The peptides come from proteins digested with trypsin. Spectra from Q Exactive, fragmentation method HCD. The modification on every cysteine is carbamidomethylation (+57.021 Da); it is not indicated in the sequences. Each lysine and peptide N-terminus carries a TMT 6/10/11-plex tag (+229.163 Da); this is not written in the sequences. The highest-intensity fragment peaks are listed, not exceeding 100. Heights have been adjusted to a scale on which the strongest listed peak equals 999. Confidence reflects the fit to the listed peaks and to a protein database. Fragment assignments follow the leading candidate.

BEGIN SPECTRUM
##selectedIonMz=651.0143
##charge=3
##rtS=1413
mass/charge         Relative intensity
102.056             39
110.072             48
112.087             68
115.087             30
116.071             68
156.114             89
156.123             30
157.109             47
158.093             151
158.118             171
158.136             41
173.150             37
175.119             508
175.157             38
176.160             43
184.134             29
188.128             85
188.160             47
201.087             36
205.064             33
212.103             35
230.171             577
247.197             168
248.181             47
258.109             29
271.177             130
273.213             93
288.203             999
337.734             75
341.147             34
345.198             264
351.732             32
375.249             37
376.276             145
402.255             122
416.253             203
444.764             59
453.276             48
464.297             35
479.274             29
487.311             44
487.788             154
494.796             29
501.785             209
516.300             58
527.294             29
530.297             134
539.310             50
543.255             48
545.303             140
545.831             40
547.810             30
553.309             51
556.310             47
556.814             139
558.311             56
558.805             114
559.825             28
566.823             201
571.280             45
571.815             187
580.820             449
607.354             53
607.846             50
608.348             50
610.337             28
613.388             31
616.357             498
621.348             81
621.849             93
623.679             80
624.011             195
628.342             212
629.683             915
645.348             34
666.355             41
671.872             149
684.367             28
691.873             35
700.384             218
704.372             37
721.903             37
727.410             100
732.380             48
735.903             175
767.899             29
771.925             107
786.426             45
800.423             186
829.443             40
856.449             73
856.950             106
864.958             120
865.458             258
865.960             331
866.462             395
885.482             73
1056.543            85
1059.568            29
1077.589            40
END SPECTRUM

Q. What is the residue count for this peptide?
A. Number of residues: 14.

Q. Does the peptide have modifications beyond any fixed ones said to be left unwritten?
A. Yes. The peptide carries the following: oxidation on M9.

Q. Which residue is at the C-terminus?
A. Residue: arginine (R).

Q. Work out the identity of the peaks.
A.
175.119  y1 +R
288.203  y2 +L
545.303  y5 +GAE
345.198  b1 +D
351.732  b2^2+ +K
416.253  b3^2+ +E
444.764  b4^2+ +G
501.785  b5^2+ +N
530.297  b6^2+ +G
580.820  b7^2+ +T
732.380  b10^2+ +VM[Oxidation]G
767.899  b11^2+ +A
157.109  y1-H2O
158.093  y1-NH3
271.177  y2-NH3
527.294  y5-H2O
628.342  y6-CH4SO
727.410  y7-CH4SO
885.482  y9-CH4SO
1056.543  y11-CH4SO
571.815  b7-H2O^2+
621.348  b8-H2O^2+
629.683  precursor-CH4SO^3+
258.109  int GAE
102.056  immonium E
112.087  immonium R-NH3
230.171  cleaved tag
621.849  b8-H2O^2+ 13C

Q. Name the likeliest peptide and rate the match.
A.
1. DKEGNGTVM[Oxidation]GAELR - 90%
2. DKEGNGTVM[Oxidation]GAEIR - 5%

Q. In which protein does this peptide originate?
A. Myosin light chain 3 (Myl3, P09542), residues 150 to 163 (not unique: other genes encoding it, 2).

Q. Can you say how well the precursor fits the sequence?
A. The calculated value is m/z 651.0155, and the resulting error is -1.8 ppm.

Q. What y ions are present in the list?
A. y1, y2 and y5.

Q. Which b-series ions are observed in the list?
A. b1, b2, b3, b4, b5, b6, b7, b10 and b11.